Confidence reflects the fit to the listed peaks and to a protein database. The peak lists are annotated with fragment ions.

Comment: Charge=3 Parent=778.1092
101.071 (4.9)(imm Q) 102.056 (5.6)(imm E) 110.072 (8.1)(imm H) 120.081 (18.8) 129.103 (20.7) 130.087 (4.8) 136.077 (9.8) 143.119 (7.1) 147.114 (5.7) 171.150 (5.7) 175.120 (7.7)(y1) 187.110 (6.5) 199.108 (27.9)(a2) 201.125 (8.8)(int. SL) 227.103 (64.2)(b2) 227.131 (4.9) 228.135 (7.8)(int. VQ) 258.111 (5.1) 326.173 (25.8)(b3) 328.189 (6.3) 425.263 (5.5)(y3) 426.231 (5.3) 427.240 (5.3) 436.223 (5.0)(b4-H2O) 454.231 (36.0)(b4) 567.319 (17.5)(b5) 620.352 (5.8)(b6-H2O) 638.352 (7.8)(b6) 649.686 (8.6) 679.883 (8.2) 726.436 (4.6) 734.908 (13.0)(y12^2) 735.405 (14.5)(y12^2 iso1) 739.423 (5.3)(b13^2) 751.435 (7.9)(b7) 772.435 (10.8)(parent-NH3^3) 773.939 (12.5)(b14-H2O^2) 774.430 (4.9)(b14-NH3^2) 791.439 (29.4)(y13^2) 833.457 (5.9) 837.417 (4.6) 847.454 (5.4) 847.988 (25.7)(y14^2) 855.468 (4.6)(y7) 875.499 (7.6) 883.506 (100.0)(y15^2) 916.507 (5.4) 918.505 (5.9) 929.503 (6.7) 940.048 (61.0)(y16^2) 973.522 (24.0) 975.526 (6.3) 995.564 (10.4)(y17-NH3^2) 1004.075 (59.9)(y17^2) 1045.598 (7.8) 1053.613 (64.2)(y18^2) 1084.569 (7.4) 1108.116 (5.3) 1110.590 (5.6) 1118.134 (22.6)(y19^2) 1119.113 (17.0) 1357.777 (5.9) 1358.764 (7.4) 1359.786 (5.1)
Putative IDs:
1. PEVQIAILTERINSLTEHLR (confidence 0.99)
Mods: none; Formula: C102H174N30O32; Mass error: +6.3 ppm; Intensity explained: 72%; Cleavages seen: 11 of 19; Source protein: Small ribosomal subunit protein uS15 (rpsO, A0A6N7IQZ4); Position in protein: 25-44; Peptide ends: one end was not made by the enzyme

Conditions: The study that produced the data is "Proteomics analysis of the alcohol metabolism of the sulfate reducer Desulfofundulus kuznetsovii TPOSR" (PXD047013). This one is from Desulfofundulus sp. TPOSR. Sample conditions: strain: TPOSR (DSM 110707); genome: GCF_011393055.1; material: cells; treatment: lactate (20 mM) as electron donor; time: mid-exponential phase. Protein digestion was performed with trypsin. Instrument: Orbitrap Exploris 480; fragmentation: HCD.